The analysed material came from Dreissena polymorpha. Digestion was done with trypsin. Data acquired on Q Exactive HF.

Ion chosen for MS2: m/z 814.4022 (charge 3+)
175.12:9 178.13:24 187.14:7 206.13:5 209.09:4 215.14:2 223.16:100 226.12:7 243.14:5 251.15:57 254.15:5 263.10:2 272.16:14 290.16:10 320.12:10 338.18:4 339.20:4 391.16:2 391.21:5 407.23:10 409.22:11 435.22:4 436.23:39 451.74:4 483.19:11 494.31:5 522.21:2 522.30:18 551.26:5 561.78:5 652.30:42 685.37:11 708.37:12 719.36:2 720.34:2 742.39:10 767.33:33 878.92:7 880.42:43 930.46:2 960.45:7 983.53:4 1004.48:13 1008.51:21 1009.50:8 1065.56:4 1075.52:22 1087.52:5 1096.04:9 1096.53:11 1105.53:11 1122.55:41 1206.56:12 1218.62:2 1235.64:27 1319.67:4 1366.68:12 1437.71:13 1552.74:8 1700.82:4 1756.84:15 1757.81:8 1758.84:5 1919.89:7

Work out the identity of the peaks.
175.12: y1, 436.23: y3, 551.26: y4, 652.30: y5, 767.33: y6, 880.42: y7, 1008.51: y8, 1122.55: y9, 561.78: y9++, 1235.64: y10, 1366.68: y11, 1437.71: y12, 719.36: y12++, 1552.74: y13, 1756.84: y15, 878.92: y15++, 1919.89: y16, 960.45: y16++, 1096.04: y19++, 251.15: b2, 338.18: b3, 409.22: b4, 522.30: b5, 685.37: b6, 742.39: b7, 1004.48: b9, 1075.52: b10, 1206.56: b11, 1105.53: y9-NH3, 1218.62: y10-NH3, 1087.52: y19-NH3++, 391.21: b4-H2O, 223.16: a2, 494.31: a5, 243.14: internal-NK, 254.15: internal-ISA-H2O, 263.10: internal-FD, 272.16: internal-ISA, 320.12: internal-GFD, 391.16: internal-GFDA, 435.22: internal-SALY, 483.19: internal-YGFD

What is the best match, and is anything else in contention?
HISALYGFDAMINKLDTDFNR
Est. probability: 99%

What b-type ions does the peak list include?
b2, b3, b4, b5, b6, b7, b9, b10 and b11.

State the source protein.
C-type lectin domain-containing protein (DPMN_100969, A0A9D4R7X0), residues 325 to 345.

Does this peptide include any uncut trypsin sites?
1, located after K14.